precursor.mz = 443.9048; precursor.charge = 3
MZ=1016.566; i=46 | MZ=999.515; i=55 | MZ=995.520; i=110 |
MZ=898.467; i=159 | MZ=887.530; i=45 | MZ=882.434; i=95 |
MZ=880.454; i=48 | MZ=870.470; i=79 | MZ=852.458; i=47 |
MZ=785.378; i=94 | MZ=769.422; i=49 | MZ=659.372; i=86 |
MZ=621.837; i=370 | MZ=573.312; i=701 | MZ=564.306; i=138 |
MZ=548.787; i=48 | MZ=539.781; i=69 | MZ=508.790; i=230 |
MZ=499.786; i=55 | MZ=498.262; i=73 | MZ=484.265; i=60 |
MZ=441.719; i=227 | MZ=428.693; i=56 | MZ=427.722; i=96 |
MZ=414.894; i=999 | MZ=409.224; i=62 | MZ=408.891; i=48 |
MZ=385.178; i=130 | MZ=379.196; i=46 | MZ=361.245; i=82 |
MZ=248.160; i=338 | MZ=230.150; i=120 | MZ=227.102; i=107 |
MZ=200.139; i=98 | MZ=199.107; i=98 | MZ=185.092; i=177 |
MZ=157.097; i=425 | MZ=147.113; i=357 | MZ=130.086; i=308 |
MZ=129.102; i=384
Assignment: SPEEQRELLTK
ID confidence: 0.99
Not ruled out: nothing close
Modifications: none
Elemental formula: C56H96N16O21
Calculated monoisotopic mass: 1328.6936 Da
Precursor error: -0.8 ppm
Bonds covered: 8 of 10
Taxon: Trichoplusia ni
Observed mass: 1328.693 Da
Marked peaks:
y10+++ 414.89
y9++ 573.31
a2 157.10
y1-H2O 129.10
y10++ 621.84
y1 147.11
y2 248.16
y1-NH3 130.09
y8++ 508.79
b2 185.09
y9-H2O++ 564.31
y2-H2O 230.15
int PE 227.10
int PE-CO 199.11
y3 361.25
b7++ 428.69
y8-H2O++ 499.79
y8 1016.57
y7 887.53

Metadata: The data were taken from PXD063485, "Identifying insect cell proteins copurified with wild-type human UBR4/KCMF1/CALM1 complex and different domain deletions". This sample is of Trichoplusia ni origin. Cleaved with trypsin. The instrument in this experiment was Orbitrap Exploris 480; ions were fragmented by HCD.